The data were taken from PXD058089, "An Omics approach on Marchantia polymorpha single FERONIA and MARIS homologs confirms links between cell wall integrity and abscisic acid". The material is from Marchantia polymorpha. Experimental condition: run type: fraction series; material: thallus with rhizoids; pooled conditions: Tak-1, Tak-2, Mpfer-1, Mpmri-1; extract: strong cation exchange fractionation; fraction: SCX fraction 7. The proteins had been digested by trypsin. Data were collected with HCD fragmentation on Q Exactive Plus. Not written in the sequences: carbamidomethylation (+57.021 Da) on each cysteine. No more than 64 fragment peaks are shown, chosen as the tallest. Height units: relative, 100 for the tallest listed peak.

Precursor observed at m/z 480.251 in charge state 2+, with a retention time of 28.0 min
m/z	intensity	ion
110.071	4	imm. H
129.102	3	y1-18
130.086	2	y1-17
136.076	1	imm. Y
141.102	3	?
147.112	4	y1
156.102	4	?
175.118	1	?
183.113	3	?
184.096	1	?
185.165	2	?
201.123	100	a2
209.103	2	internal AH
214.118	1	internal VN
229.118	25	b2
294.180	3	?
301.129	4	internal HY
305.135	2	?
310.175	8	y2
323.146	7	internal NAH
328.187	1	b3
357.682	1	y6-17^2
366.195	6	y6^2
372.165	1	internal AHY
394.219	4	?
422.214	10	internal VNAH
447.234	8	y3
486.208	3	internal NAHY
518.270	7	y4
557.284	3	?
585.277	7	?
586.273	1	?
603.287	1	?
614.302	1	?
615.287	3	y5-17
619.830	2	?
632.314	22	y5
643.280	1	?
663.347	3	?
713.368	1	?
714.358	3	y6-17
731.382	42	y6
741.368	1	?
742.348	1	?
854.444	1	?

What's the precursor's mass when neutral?
Multiplying (m/z − 1.00728) by 2 gives a neutral mass of 958.487 Da.

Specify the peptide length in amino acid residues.
Length: 8 residues.

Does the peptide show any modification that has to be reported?
Modifications to report: none.

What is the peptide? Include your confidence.
DIVNAHYK
Estimated confidence: very high
Also possible: none